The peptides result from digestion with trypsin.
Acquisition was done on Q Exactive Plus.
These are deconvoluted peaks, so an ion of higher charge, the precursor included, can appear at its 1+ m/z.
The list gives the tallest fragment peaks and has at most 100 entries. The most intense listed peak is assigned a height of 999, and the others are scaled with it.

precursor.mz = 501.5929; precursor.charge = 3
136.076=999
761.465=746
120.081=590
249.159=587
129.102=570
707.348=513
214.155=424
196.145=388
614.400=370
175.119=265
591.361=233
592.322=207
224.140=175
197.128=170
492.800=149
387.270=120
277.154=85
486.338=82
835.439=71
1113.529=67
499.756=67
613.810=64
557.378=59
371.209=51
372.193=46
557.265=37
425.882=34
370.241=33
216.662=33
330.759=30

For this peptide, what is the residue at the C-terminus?
Arginine, i.e. R.

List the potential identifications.
LYIDYKDFAQAR, 0.99

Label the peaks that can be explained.
175.119 -> y1; 592.322 -> y5; 707.348 -> y6; 835.439 -> y7; 499.756 -> y8²⁺; 1113.529 -> y9; 557.265 -> y9²⁺; 613.810 -> y10²⁺; 277.154 -> b2; 249.159 -> a2; 120.081 -> immonium F; 136.076 -> immonium Y

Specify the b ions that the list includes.
b2.

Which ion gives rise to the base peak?
The ion immonium Y accounts for m/z 136.076: the immonium ion of tyrosine.